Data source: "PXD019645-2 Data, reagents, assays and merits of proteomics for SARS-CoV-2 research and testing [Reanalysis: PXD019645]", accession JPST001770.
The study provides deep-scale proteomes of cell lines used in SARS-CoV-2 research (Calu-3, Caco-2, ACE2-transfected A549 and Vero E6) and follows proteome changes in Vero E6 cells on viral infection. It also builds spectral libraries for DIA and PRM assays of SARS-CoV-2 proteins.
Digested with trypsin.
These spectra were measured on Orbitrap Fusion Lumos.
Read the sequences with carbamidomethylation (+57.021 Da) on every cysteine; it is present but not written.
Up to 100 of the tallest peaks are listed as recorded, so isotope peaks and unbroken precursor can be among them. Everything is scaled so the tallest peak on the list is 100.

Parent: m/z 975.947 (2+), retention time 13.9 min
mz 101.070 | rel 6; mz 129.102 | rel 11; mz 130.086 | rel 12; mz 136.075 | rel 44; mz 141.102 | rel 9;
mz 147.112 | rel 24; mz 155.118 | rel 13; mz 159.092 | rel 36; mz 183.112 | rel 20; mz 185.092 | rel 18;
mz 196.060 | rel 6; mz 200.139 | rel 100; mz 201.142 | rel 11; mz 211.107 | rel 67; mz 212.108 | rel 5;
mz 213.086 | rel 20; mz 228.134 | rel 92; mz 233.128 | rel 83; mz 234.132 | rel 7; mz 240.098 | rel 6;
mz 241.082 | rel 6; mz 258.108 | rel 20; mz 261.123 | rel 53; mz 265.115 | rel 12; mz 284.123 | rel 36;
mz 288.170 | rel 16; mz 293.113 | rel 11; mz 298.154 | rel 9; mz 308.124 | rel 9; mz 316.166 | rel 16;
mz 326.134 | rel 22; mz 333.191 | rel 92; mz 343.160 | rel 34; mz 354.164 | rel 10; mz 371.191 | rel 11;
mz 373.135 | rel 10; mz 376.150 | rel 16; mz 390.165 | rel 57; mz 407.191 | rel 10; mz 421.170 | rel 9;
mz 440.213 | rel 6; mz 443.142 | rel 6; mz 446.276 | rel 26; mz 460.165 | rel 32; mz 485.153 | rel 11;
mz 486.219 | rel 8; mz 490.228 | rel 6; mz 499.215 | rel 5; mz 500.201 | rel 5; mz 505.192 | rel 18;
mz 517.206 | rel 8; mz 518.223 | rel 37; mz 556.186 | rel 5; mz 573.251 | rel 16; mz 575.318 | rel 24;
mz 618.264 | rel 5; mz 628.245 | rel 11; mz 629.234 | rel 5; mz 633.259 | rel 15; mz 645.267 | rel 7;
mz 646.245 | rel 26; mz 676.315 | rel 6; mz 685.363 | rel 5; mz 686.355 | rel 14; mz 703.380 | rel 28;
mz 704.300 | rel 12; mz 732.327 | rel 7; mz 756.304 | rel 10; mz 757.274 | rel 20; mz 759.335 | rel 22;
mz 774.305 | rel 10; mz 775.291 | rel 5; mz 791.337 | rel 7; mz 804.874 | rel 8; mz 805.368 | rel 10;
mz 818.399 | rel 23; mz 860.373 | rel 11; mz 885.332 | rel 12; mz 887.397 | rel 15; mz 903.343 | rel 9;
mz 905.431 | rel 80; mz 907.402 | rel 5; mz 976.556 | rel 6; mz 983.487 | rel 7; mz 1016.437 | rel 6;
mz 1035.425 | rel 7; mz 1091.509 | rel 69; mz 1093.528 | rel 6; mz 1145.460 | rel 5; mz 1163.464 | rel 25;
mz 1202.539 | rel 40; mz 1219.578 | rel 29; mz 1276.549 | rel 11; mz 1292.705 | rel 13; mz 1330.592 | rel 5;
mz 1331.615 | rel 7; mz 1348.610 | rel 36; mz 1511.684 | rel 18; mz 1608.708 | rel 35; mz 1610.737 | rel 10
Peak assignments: 147.11 [y1 +K], 333.19 [y2 +W], 446.28 [y3 +I], 575.32 [y4 +E], 703.38 [y5 +Q], 818.40 [y6 +D], 905.43 [y7 +S], 1091.51 [y8 +W], 1219.58 [y9 +Q], 1348.61 [y10 +E], 1511.68 [y11 +Y], 1608.71 [y12 +P], 804.87 [y12²⁺], 228.13 [b2 +NL], 343.16 [b3 +D], 440.21 [b4 +P], 732.33 [b6 +YE], 860.37 [b7 +Q], 129.10 [y1-H2O], 130.09 [y1-NH3], 316.17 [y2-NH3], 685.36 [y5-H2O], 686.36 [y5-NH3], 1202.54 [y9-NH3], 1330.59 [y10-H2O], 1331.62 [y10-NH3], 211.11 [b2-NH3], 326.13 [b3-NH3], 200.14 [a2], 185.09 [int DP-CO], 213.09 [int DP], 233.13 [int PY-CO], 240.10 [int EQ-H2O], 258.11 [int EQ], 261.12 [int PY], 293.11 [int YE], 371.19 [int QEI], 373.14 [int DQE], 376.15 [int DPY], 390.17 [int PYE], 421.17 [int YEQ], 460.17 [int SDQE], 486.22 [int DQEI], 505.19 [int DPYE], 517.21 [int QWSD], 518.22 [int PYEQ], 704.30 [int PYEQW], 791.34 [int PYEQWS], 101.07 [Q immonium], 136.08 [Y immonium], 159.09 [W immonium], 201.14 [a2 M+1], 212.11 [b2-NH3 M+1], 234.13 [int PY-CO M+1], 805.37 [y12²⁺ M+1]
Putative IDs:
* NLDPYEQWSDQEIWK: 99%
Chemical formula: C89H123N21O29
Share of listed intensity explained: 76%
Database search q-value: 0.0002
Measured neutral mass: 1949.879 Da